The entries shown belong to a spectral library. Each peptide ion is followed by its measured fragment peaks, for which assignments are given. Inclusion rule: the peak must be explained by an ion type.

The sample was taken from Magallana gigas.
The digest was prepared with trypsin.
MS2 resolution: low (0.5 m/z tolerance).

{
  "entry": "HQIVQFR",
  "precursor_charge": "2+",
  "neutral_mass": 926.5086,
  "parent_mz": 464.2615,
  "ms2": [[248.18, 23, "b2-H2O"], [249.18, 81, "b2-NH3"], [266.24, 82, "b2"], [322.25, 18, "y2"], [361.35, 24, "b3-H2O"], [379.34, 28, "b3"], [450.20, 43, "y3"], [455.36, 999, "parent-H2O^2"], [549.36, 87, "y4"], [550.38, 34, "y4 isotope"], [662.47, 317, "y5"], [663.47, 91, "y5 isotope"], [790.49, 169, "y6"], [791.53, 60, "y6 isotope"]]
}
Certainty: 99%

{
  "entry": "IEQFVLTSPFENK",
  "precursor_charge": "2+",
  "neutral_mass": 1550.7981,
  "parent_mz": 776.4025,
  "ms2": [[371.22, 113, "b3"], [518.24, 150, "b4"], [617.35, 575, "b5"], [618.33, 143, "b5 isotope"], [634.28, 578, "y5"], [635.30, 178, "y5 isotope"], [721.37, 905, "y6"], [722.36, 313, "y6 isotope"], [730.40, 482, "b6"], [731.44, 220, "b6 isotope"], [767.57, 999, "parent-H2O^2"], [813.49, 258, "b7-H2O"], [814.50, 151, "b7-H2O isotope"], [822.34, 881, "y7"], [831.45, 399, "b7"], [832.49, 157, "b7 isotope"], [900.43, 213, "b8-H2O"], [901.51, 150, "b8-H2O isotope"], [918.47, 295, "b8"], [919.53, 133, "b8 isotope"], [935.46, 977, "y8"], [936.47, 400, "y8 isotope"], [1034.49, 319, "y9"], [1035.45, 137, "y9 isotope"], [1181.57, 149, "y10"]]
}
Certainty: 99%

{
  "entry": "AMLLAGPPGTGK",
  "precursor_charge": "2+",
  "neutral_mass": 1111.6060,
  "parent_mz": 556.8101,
  "ms2": [[316.26, 122, "b3"], [401.32, 70, "a4"], [429.31, 207, "b4"], [455.83, 237, "y10^2"], [459.29, 60, "y5"], [472.31, 131, "a5"], [500.30, 613, "b5"], [501.29, 80, "b5 isotope"], [521.35, 261, "y11^2"], [529.37, 210, "a6"], [613.36, 999, "y7"], [614.35, 180, "y7 isotope"], [684.40, 461, "y8"], [685.40, 89, "y8 isotope"], [797.49, 169, "y9"], [798.50, 49, "y9 isotope"], [909.48, 51, "b10"], [910.52, 96, "y10"]]
}
Certainty: 99%

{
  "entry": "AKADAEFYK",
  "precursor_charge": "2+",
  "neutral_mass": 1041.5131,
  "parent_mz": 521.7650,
  "ms2": [[200.11, 122, "b2"], [386.33, 89, "b4"], [457.36, 122, "y3 or b5"], [486.12, 387, "y8^2"], [512.89, 791, "parent-H2O^2"], [586.28, 88, "y4 or b6"], [657.35, 145, "y5"], [658.35, 78, "y5 isotope"], [772.35, 241, "y6"], [773.36, 64, "y6 isotope"], [843.38, 999, "y7"], [844.35, 365, "y7 isotope"], [896.38, 82, "b8"]]
}
Certainty: 99%